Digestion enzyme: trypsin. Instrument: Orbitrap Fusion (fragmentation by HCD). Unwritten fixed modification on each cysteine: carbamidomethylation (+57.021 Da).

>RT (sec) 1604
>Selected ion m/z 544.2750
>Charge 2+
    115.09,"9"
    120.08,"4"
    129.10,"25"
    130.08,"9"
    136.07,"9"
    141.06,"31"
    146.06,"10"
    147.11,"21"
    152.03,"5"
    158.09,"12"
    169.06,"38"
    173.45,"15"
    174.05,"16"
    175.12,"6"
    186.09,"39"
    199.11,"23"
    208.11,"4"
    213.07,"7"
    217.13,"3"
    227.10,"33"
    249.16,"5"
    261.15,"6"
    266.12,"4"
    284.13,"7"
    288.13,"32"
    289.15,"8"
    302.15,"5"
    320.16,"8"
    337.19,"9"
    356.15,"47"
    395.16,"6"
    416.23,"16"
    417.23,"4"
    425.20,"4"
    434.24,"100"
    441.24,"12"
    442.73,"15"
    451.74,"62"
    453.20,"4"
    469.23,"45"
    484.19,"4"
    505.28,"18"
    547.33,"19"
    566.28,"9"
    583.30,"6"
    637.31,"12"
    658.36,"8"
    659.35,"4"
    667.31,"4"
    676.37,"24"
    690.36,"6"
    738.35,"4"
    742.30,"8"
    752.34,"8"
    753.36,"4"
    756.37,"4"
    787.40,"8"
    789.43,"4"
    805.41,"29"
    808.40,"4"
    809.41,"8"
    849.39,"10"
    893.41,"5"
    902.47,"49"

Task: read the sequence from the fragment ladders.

At charge 2+, a precursor m/z of 544.2750 gives a neutral mass of 1086.535 Da.

y series, reading in from the C-terminus, initial value water plus a proton (19.018):
y1 147.11: +128.09 = K
y2 337.19: +190.08 = W(+3.99)
y3 434.24: +97.05 = P
y4 547.33: +113.09 = L/I
y5 676.37: +129.04 = E
y6 805.41: +129.04 = E
y7 902.47: +97.06 = P
Beyond the last y ion, up to the whole peptide (MH+): 185.07 = a gap (could be A + N, or G + Q, in either order)

That gives {185.07}PEELPW[+3.9949]K; these steps do not settle the rest. Each L may be isoleucine.

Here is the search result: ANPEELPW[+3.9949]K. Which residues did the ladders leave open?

185.07 = AN (calculated 185.080)
The whole peptide comes to 1086.535 Da, against 1086.535 measured.

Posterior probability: 90%
Matched peaks: 147.11 y1 | 337.19 y2 | 434.24 y3 | 547.33 y4 | 676.37 y5 | 805.41 y6 | 902.47 y7 | 451.74 y7++ | 186.09 b2 | 129.10 y1-H2O | 130.08 y1-NH3 | 320.16 y2-NH3 | 416.23 y3-H2O | 658.36 y5-H2O | 659.35 y5-NH3 | 787.40 y6-H2O | 442.73 y7-H2O++ | 169.06 b2-NH3 | 266.12 b3-NH3 | 395.16 b4-NH3 | 158.09 a2 | 199.11 internal PE-CO | 227.10 internal PE | 288.13 internal PW[+3.9949] | 356.15 internal PEE | 469.23 internal PEEL | 566.28 internal PEELP